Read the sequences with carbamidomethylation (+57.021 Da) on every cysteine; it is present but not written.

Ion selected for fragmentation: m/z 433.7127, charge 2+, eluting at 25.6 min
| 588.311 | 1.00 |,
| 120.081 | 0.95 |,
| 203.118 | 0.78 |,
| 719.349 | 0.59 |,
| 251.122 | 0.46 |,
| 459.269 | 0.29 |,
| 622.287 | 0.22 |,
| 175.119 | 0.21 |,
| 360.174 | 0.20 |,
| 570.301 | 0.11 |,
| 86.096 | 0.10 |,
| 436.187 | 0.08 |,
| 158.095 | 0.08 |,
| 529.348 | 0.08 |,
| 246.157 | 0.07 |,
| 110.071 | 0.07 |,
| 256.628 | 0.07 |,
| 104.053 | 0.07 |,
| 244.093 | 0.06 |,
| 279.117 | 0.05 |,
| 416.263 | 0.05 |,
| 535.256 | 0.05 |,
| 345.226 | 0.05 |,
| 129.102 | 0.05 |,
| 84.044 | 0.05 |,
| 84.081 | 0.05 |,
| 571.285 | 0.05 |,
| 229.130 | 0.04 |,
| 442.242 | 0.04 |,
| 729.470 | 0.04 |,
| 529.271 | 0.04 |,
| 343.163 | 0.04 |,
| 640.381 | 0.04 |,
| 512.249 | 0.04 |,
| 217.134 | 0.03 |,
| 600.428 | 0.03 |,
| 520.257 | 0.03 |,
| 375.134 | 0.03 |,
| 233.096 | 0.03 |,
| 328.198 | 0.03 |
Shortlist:
- FMENVAR: firm, 99%
Modified residues: none
Elemental formula: C37H59N11O11S
Calculated monoisotopic mass: 865.4116 Da
Bond coverage: 6 of 6
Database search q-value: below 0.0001
Source protein: Microtubule-binding protein (TGME49_249990, A0A125YQ73)
Taxon: Toxoplasma gondii
Observed mass: 865.411 Da
Peak identities: 84.044 is Imm-E-H2O | 104.053 is Imm-M | 120.081 is Imm-F | 158.095 is y_1-NH3 | 175.119 is y_1 | 229.130 is y_2-NH3 | 244.093 is int EN | 246.157 is y_2 | 251.122 is a_2 | 279.117 is b_2 | 328.198 is y_3-NH3 | 343.163 is int ENV | 345.226 is y_3 | 375.134 is int MEN | 442.242 is y_4-NH3 | 459.269 is y_4 | 570.301 is y_5-H2O | 571.285 is y_5-NH3 | 588.311 is y_5 | 719.349 is y_6

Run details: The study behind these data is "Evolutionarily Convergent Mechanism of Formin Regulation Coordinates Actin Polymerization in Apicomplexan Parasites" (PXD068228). Sample from Toxoplasma gondii ME49. Sample conditions: strain: ME49; extract: in-gel tryptic digest. Proteolysis was carried out with trypsin. MS instrument: Orbitrap Eclipse.